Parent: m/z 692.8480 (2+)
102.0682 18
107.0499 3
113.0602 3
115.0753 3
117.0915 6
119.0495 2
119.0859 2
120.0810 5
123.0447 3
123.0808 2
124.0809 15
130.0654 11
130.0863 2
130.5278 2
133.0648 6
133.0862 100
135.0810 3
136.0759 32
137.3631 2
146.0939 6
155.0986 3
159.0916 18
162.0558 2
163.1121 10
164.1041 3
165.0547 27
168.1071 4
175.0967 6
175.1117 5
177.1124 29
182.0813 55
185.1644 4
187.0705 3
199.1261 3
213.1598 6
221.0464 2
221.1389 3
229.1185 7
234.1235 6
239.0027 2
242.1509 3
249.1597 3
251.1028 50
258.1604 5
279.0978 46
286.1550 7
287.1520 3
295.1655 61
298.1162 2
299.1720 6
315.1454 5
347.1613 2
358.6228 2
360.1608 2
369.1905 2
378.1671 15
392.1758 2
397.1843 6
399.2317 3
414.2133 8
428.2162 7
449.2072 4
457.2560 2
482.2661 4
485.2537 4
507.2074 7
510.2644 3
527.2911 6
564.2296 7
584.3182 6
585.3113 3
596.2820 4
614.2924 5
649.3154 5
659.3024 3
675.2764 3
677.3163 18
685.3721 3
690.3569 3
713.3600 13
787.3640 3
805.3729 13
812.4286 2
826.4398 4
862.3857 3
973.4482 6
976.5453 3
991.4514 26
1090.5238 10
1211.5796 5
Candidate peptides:
1) DYVEGLQWVLY - 99%
Modified residues: none; Precursor error: +7.5 ppm; Explained intensity: 53%; Bonds covered: 9 of 10; Organism: Saccharomyces cerevisiae; Observed mass: 1383.681 Da; Termini: one end was not made by the enzyme
Explained peaks:
- 182.08: y1
- 295.17: y2
- 279.10: b2
- 378.17: b3
- 507.21: b4
- 564.23: b5
- 677.32: b6
- 805.37: b7
- 991.45: b8
- 1090.52: b9
- 659.30: b6-H2O
- 787.36: b7-H2O
- 973.45: b8-H2O
- 251.10: a2
- 649.32: a6
- 185.16: internal VL-CO
- 187.07: internal EG
- 213.16: internal VL
- 229.12: internal VE
- 242.15: internal LQ
- 258.16: internal WV-CO
- 286.16: internal WV
- 287.15: internal QW-CO
- 299.17: internal GLQ
- 315.15: internal QW
- 414.21: internal QWV
- 428.22: internal EGLQ
- 485.25: internal GLQW
- 136.08: imm(Y)
- 159.09: imm(W)

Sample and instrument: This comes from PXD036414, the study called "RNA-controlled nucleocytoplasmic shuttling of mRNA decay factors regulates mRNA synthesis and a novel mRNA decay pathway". The sample originates from Saccharomyces cerevisiae. The study asks how nucleocytoplasmic shuttling of the yeast mRNA decay factor Xrn1, imported by the karyopherin Kap120 through two nuclear localization sequences, controls mRNA synthesis and decay. Proteomics runs profile the interactome of FLAG-tagged Xrn1 purified from yeast. Sample conditions: treatment: anti-FLAG pull-down (bait Xrn1-FLAG); extract: SDS-PAGE in-gel tryptic digest. Cleavage enzyme: trypsin. The mass spectrometer used was Q Exactive, with HCD as the fragmentation method.